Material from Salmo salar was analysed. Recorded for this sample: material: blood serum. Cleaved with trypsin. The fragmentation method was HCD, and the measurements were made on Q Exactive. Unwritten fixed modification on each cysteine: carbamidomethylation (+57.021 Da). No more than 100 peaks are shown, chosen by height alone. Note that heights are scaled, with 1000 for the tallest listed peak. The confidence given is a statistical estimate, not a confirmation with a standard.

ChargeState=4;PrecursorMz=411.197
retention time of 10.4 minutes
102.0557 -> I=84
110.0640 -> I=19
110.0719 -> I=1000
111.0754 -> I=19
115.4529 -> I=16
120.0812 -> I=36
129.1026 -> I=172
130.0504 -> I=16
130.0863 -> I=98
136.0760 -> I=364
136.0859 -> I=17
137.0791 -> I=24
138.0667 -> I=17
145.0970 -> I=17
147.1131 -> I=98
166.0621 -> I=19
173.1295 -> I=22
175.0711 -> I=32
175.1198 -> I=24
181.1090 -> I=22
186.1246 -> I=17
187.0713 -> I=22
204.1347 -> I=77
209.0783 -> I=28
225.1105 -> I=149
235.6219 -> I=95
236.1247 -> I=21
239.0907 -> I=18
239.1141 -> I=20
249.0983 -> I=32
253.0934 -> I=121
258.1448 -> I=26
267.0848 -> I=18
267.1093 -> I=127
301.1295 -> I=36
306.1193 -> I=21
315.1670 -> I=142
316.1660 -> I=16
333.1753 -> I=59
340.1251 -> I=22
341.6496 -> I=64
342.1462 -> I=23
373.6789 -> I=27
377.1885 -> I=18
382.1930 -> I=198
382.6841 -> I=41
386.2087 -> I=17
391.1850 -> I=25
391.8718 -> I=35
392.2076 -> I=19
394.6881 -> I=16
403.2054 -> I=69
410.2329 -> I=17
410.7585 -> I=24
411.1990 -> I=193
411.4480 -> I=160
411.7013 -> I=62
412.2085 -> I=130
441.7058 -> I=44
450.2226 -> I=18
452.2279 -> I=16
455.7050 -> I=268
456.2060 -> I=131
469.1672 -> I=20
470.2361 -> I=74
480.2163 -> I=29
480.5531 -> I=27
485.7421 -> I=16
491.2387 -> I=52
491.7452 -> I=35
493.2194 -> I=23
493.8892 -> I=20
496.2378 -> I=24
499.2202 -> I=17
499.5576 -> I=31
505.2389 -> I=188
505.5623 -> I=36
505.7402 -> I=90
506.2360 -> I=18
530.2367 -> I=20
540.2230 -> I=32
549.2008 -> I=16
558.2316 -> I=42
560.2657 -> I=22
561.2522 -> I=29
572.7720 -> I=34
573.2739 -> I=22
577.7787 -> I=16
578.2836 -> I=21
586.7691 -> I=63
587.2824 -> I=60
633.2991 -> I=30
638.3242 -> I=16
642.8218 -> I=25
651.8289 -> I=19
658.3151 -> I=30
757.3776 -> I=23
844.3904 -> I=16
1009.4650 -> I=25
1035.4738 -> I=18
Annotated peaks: 102.0557 = immonium E | 110.0719 = immonium H | 111.0754 = immonium H+i | 129.1026 = y1-H2O | 130.0863 = y1-NH3 | 136.0760 = immonium Y | 137.0791 = immonium Y+i | 147.1131 = y1 | 186.1246 = y2-H2O | 187.0713 = EG internal | 204.1347 = y2 | 235.6219 = y4^2 | 236.1247 = y4^2+i | 239.1141 = HE-CO internal | 249.0983 = HE-H2O internal | 253.0934 = b2 | 267.1093 = HE internal | 301.1295 = YH internal | 315.1670 = y3-H2O | 333.1753 = y3 | 340.1251 = b3 | 341.6496 = b6^2 | 391.1850 = b7^2 | 391.8718 = y10^3 | 392.2076 = y10^3+i | 411.1990 = p^4 | 411.4480 = p^4+i | 411.7013 = p^4+2i | 452.2279 = y4-H2O | 455.7050 = b8^2 | 456.2060 = b8^2+i | 469.1672 = b4 | 470.2361 = y4 | 480.2163 = b12^3 | 480.5531 = b12^3+i | 496.2378 = b9-H2O^2 | 499.2202 = b13^3 | 505.2389 = b9^2 | 505.7402 = b9^2+i | 586.7691 = b10^2 | 633.2991 = y5 | 642.8218 = y11-H2O^2 | 651.8289 = y11^2 | 844.3904 = y7-NH3 | 1009.4650 = b9
Top candidate: HDSEGRVEVYHEGK
Confidence: firm
Mods: none | Monoisotopic mass: 1640.7543 Da | Cleavages seen: 11 of 13 | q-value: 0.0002 | From protein: Galectin-3-binding protein (LG3BP, B5X3W8) | Organism: Salmo salar | Residues whose order the peaks leave open: H1-D2, G5-R6